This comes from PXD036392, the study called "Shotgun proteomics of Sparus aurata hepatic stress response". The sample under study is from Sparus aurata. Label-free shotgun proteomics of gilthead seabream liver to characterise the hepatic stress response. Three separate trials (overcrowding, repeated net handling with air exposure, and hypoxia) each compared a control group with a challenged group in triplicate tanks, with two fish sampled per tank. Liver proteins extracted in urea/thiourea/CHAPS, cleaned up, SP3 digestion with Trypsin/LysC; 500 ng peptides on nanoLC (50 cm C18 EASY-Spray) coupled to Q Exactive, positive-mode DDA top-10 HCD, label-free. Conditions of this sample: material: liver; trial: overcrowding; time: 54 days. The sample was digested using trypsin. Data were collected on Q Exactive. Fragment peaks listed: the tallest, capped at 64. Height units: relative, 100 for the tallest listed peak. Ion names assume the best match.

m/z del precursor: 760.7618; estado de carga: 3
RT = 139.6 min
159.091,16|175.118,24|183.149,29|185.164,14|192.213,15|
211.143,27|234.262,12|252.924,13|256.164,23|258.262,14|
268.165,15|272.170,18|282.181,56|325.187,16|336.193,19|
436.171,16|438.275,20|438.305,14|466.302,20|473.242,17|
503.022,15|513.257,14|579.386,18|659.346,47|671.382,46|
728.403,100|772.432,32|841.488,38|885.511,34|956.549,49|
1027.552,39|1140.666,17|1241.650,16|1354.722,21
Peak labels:
- 159.091: W immonium
- 175.118: y1
- 256.164: b3
- 268.165: int IGP
- 336.193: y6++
- 671.382: y6
- 728.403: y7
- 841.488: y8
- 1027.552: y10
- 1241.650: y12
- 1354.722: y13
Assignment: AAIVSLWGKIDVGEIGPQALSR [probable, 90%]
Modifications: none
Error: -0.1 ppm
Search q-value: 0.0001
Neutral mass: 2279.264 Da